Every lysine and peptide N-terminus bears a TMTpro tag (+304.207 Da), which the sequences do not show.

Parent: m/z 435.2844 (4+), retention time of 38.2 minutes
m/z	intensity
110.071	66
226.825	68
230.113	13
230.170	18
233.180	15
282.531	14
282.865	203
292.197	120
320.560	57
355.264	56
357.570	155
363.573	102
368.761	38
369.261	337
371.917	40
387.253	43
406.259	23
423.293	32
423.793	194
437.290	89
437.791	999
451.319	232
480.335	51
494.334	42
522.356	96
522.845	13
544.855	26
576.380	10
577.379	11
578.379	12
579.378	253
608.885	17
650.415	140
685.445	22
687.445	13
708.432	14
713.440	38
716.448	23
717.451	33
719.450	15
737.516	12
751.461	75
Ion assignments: 451.319: y1 +K, 522.356: y2 +A, 579.378: y3 +G, 650.415: y4 +A, 751.461: y5 +T, 737.516: b1 +K, 369.261: b1^2+, 437.791: b2^2+ +H, 292.197: b2^3+, 494.334: b3^2+ +I, 544.855: b4^2+ +T, 363.573: b4^3+, 387.253: b5^3+ +A, 608.885: b6^2+ +G, 406.259: b6^3+, 230.113: internal TAG, 110.071: imm. H
Proposed sequence: KHITAGAK 0.99
Mods: only the fixed ones | Theoretical neutral mass: 1737.1083 Da | Precursor error: +0.1 ppm | Matched intensity: 68% | Bonds covered: 7 of 7 | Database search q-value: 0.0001 | Observed mass: 1737.108 Da | Stretches of unproven order: none

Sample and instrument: Enzyme used for proteolysis: trypsin. Instrument used: Orbitrap Fusion Lumos.